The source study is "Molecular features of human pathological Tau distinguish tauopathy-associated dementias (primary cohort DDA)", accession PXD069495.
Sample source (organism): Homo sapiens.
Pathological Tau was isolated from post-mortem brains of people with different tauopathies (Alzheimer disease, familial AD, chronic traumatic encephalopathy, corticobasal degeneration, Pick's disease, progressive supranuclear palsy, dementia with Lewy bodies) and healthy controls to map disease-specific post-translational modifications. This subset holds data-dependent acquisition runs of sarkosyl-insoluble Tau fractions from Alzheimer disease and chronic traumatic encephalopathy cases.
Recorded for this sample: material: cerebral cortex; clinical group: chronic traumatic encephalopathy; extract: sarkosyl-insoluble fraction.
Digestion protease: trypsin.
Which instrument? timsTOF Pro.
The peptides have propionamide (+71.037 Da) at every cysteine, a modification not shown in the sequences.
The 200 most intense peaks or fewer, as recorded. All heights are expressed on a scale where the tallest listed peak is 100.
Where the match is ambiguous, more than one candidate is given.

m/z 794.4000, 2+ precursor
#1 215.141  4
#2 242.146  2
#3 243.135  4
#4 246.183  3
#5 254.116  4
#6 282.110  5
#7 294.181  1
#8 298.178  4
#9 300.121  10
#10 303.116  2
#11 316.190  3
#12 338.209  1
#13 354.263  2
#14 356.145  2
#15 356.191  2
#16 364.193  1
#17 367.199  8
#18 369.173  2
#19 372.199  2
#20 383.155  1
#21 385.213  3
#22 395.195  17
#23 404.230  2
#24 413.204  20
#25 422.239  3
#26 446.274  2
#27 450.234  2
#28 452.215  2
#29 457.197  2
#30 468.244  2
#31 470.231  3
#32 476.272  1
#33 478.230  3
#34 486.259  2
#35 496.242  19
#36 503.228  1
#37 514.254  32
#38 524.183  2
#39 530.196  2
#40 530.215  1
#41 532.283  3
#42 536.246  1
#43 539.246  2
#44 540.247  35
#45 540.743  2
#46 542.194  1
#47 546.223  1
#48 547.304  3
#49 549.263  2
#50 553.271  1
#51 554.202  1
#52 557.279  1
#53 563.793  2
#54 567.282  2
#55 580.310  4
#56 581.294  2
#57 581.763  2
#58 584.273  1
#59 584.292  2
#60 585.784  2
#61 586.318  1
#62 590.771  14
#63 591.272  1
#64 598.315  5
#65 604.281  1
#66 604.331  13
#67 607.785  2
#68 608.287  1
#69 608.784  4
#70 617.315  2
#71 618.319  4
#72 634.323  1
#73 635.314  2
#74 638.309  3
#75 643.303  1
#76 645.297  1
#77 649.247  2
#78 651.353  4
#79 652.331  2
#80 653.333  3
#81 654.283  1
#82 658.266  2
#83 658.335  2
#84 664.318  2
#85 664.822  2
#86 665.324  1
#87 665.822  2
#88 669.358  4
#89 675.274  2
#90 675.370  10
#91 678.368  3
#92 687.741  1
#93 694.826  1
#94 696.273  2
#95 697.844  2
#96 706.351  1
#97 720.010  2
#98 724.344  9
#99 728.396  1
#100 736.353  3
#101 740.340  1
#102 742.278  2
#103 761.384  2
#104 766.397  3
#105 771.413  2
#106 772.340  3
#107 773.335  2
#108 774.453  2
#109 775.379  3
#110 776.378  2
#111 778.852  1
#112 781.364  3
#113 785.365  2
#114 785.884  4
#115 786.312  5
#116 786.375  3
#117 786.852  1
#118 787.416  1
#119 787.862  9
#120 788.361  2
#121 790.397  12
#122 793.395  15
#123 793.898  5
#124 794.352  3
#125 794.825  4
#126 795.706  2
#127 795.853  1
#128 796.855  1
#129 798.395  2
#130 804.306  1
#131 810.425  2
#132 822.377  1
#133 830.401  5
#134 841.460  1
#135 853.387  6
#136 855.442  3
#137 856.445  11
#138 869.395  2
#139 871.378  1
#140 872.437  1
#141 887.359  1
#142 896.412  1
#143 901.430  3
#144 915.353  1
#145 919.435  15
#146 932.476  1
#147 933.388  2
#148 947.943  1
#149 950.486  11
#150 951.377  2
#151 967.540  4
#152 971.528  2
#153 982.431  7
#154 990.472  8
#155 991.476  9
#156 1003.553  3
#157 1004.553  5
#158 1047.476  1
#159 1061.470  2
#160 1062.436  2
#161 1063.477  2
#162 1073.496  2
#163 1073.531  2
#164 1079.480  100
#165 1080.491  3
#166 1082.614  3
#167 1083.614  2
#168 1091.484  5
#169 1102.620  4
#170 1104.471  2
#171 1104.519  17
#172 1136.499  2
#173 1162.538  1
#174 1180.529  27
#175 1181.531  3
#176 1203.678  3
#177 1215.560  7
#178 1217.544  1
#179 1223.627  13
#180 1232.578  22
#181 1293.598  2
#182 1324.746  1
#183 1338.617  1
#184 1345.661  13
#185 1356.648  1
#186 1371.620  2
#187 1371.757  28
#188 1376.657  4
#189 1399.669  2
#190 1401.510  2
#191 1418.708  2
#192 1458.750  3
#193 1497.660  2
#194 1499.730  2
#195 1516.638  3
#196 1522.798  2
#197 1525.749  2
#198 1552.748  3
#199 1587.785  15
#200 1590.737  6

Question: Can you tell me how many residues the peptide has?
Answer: The peptide is 15 residues long.

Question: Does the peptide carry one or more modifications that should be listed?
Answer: No.

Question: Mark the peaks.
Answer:
215.141,a_2
243.135,b_2
246.183,y_2
338.209,b_3-18
356.191,internal IQN
476.272,y_4
547.304,y_5
580.310,b_5-18
581.294,b_5-17
586.318,y_6-18
598.315,b_5
604.331,y_6
607.785,y_12-18^2
608.287,y_12-18^2 M+1
651.353,b_6-18
652.331,b_6-17
658.335,y_7-17
664.318,y_13-18^2
664.822,y_13-17^2
665.324,y_13-17^2 M+1
669.358,b_6
675.370,y_7
781.364,b_7-17
785.884,precursor-17^2
790.397,y_8
798.395,b_7
896.412,b_8-17
901.430,y_9-18
919.435,y_9
990.472,y_10
991.476,y_10 M+1
1104.519,y_11
1215.560,y_12-17
1232.578,y_12
1345.661,y_13
1458.750,y_14
1587.785,precursor

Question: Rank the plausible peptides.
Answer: {"ELIQNAEDAGATEVK": 0.99}

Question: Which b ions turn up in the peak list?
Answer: b2, b5, b6 and b7.

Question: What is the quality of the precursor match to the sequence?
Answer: From the calculated m/z, 794.3967, an error of +4.2 ppm follows.

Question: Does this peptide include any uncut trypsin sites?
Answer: No missed cleavages.